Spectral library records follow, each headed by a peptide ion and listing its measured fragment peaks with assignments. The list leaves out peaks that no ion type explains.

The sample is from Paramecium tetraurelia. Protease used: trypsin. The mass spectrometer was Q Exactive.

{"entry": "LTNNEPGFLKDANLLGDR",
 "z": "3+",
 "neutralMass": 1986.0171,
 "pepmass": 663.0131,
 "mzs": [120.082, 155.082, 175.120, 187.145, 215.137, 229.095, 302.151, 330.142, 347.170, 358.135, 460.253, 501.273, 543.330, 659.861, 687.382, 708.385, 758.413, 763.904, 829.928, 873.441, 878.436, 886.953, 937.478, 1001.534, 1114.617, 1415.748],
 "intensities": [11, 10, 33, 23, 10, 14, 13, 3, 12, 5, 17, 4, 3, 13, 6, 100, 22, 12, 5, 47, 11, 16, 8, 20, 13, 11],
 "assignment": ["imm. F", "int(PG)", "y1", "a2", "b2", "int(NN)", "int(PGF)", "y3-17", "y3", "int(NNE)", "y4", "y9(2+)", "int(PGFLK)", "y12(2+)", "y6", "y13(2+)", "y7", "y14-18(2+)", "y15(2+)", "y8", "y16-17(2+)", "y16(2+)", "y17(2+)", "y9", "y10", "y13"]}
Estimated confidence: 99%

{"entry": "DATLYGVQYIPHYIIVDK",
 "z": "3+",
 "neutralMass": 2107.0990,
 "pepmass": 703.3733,
 "mzs": [101.072, 129.103, 136.076, 147.114, 159.077, 262.140, 270.111, 288.119, 320.161, 334.177, 361.209, 383.194, 398.182, 448.219, 474.292, 492.781, 511.265, 587.376, 723.416, 750.444, 772.918, 854.457, 887.493, 984.553, 1097.624, 1260.699],
 "intensities": [11, 25, 24, 10, 27, 14, 52, 35, 5, 5, 9, 23, 8, 17, 7, 11, 14, 7, 11, 10, 5, 7, 7, 100, 12, 19],
 "assignment": ["imm. Q", "y1-18", "imm. Y", "y1", "a2", "y2", "b3-18", "b3", "int(YGV)", "int(LYG)", "y3", "b4-18", "int(PHY)", "int(YGVQ)", "y4", "y8(2+)", "int(YIPH)", "y5", "int(PHYIIV)", "y6", "y13(2+)", "y14(2+)", "y7", "y8", "y9", "y10"]}
Estimated confidence: 99%

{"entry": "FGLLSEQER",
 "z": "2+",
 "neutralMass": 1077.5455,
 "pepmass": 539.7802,
 "mzs": [120.082, 158.093, 175.120, 177.103, 205.097, 318.181, 432.221, 561.262, 648.294, 743.362, 761.378, 874.463, 931.483],
 "intensities": [55, 3, 13, 6, 34, 19, 11, 12, 100, 6, 73, 14, 35],
 "assignment": ["imm. F", "y1-17", "y1", "a2", "b2", "b3", "y3", "y4", "y5", "y6-18", "y6", "y7", "y8"]}
Estimated confidence: 99%